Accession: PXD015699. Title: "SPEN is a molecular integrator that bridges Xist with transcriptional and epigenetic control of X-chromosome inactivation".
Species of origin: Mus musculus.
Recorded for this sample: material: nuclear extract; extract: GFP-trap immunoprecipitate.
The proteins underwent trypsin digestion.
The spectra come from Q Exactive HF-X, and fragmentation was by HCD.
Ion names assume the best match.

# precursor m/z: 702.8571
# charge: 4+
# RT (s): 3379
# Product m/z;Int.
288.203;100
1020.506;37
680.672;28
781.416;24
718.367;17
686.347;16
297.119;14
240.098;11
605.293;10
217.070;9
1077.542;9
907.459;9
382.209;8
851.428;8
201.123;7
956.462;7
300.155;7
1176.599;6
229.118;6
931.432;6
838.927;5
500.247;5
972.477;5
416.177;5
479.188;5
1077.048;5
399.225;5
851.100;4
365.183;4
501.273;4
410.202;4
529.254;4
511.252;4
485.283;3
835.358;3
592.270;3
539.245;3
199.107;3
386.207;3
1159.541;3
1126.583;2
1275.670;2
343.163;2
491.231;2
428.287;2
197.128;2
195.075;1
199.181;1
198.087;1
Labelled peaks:
m/z 781.416: y12(2+)
m/z 838.927: y13(2+)
m/z 907.459: y14(2+)
m/z 1020.506: y16(2+)
m/z 680.672: y16(3+)
m/z 1077.048: y17(2+)
m/z 718.367: y17(3+)
m/z 1126.583: y18(2+)
m/z 851.100: y21(3+)
m/z 972.477: b17(2+)
m/z 240.098: b2-H2O
m/z 297.119: b3-H2O
m/z 410.202: b4-H2O
m/z 539.245: b5-H2O
m/z 300.155: GLE internal
m/z 399.225: GLEV internal
m/z 479.188: PEHD internal
m/z 851.428: y21(3+)+i
m/z 1077.542: y17(2+)+i
Match: EQGLEVLPEHDPIRDQSWYVNRK (confidence 90%)
Formula: C124H190N36O39; Precursor error: +0.1 ppm; Matched intensity: 46%; Bond coverage: 8 of 22; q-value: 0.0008; Neutral mass: 2807.399 Da; Order not fixed by the main ion series: E1-Q2, G3-E5, P8-E9, P12-S17, W18-K23